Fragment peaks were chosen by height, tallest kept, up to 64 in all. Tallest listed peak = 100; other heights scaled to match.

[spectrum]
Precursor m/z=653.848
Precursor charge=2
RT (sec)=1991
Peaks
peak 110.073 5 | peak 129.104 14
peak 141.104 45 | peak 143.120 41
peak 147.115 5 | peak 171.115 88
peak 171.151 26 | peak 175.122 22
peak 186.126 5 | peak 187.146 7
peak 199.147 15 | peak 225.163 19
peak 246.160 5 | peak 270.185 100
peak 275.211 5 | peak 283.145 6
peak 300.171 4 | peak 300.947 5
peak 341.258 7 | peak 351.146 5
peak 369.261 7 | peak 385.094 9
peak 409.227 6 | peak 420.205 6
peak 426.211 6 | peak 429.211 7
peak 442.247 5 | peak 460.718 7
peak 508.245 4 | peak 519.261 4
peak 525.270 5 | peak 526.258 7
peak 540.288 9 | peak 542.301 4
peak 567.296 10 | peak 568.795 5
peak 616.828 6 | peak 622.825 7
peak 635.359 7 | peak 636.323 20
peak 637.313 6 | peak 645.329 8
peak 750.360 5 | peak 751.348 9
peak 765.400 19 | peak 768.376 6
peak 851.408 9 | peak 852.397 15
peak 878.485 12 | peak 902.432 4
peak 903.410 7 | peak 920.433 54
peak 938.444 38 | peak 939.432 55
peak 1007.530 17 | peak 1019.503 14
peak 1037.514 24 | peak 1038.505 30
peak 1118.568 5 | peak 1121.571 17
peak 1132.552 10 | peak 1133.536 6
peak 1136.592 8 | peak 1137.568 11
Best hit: K(cam)NEIINEYAR
Estimated confidence: medium, 70%
Other candidates: (cam)-KNEIINEYAR (very low, 20%)
The fragments leave the site open.
Organism: Leuconostoc gelidum; Measured neutral mass: 1305.681 Da
Fragment ions for the first candidate: {"y1": 175.122, "y2": 246.160, "b2-NH3": 283.145, "b2": 300.171, "y3": 409.227, "b3": 429.211, "b4-NH3": 525.270, "b4": 542.301, "y6": 765.400, "y7": 878.485, "y8": 1007.530, "y9": 1121.571}

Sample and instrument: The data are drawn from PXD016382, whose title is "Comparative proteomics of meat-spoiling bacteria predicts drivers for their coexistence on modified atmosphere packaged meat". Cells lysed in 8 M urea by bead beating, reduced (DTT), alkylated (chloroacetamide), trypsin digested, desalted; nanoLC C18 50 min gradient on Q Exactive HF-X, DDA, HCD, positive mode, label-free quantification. The digest was prepared with trypsin. MS/MS on Q Exactive HF-X, fragmentation by HCD.